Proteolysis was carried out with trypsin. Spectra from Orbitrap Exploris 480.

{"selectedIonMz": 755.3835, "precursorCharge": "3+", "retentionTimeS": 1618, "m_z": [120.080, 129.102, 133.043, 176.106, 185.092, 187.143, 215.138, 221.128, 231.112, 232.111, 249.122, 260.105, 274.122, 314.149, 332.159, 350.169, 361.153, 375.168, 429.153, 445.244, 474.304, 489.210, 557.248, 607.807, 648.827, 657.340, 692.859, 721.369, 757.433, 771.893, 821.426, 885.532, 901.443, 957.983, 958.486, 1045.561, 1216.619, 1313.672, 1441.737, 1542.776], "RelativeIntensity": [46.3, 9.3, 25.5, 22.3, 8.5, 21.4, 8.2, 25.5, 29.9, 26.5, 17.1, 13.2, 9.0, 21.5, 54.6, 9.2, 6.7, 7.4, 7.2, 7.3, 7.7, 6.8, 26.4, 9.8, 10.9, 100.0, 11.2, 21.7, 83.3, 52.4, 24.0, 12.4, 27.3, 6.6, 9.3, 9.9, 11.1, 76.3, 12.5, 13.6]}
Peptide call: FTTLC[+57.0215]VTGAPGNC[+57.0215]KPWSLRV
Match probability: 99%
Share of listed intensity explained: 91% | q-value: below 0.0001 | Observed mass: 2263.129 Da | Order not fixed by the main ion series: F1-T2, G11-N12, P15-W16, S17-V20
Fragment ions: {"immonium F": 120.08, "immonium C(cam)": 133.04, "TL-CO internal": 187.14, "TL internal": 215.14, "a2": 221.13, "b2-H2O": 231.11, "C[+57.0215]V-CO internal": 232.11, "b2": 249.12, "C[+57.0215]V internal": 260.11, "LC[+57.0215] internal": 274.12, "b3-H2O": 332.16, "b3": 350.17, "C[+57.0215]VT internal": 361.15, "TLC[+57.0215] internal": 375.17, "PGNC[+57.0215] internal": 429.15, "b4-H2O": 445.24, "y4": 474.30, "PGNC[+57.0215]K internal": 557.25, "y11-NH3^2+": 648.83, "y11^2+": 657.34, "y12^2+": 692.86, "y13^2+": 721.37, "y6": 757.43, "y14^2+": 771.89, "y15^2+": 821.43, "y7": 885.53, "y16^2+": 901.44, "y17^2+": 957.98, "y17^2+ iso1": 958.49, "y8": 1045.56, "y10": 1216.62, "y11": 1313.67, "y13": 1441.74, "y14": 1542.78}